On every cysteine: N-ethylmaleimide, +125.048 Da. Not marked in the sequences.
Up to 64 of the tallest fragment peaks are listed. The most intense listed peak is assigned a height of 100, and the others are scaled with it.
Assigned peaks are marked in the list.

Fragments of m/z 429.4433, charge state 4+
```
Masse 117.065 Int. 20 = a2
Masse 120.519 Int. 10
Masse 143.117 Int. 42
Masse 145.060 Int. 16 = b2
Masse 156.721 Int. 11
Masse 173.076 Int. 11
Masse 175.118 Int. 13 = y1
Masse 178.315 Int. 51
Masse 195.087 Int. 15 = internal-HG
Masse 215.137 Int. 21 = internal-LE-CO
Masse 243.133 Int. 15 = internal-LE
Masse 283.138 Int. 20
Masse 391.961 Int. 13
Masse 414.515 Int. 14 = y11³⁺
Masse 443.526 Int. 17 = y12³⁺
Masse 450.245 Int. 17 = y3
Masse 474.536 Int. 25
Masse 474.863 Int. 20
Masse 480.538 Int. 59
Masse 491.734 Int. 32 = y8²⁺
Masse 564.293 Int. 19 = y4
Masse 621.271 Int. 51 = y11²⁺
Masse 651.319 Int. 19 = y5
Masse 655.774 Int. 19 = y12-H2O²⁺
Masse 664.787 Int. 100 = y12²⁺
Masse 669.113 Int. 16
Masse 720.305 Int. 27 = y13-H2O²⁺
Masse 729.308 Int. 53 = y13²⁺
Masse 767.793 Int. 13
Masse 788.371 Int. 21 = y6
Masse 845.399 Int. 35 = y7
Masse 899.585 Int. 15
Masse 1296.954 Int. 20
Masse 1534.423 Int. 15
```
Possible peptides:
1) SGLESGSDHGHSNFQR, 0.99
PTMs: none
Calculated mass: 1713.7455 Da
Mass error: -0.8 ppm
Cleavage: one end was not made by the enzyme
Residues the ladder does not order: S1-G2, G6-D8, F14-Q15

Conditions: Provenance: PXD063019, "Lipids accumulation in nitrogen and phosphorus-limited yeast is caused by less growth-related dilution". The study's record names Yarrowia lipolytica and Rhodotorula toruloides. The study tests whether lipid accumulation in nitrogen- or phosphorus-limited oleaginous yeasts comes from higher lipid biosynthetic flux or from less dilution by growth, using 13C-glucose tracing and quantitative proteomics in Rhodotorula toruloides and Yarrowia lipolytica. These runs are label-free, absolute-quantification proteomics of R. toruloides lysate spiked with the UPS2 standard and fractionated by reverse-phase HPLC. Sample conditions: strain: IFO0880; material: cells; method: label-free data-dependent acquisition, Orbitrap Fusion Lumos. Enzyme: trypsin. Spectra were acquired by HCD fragmentation.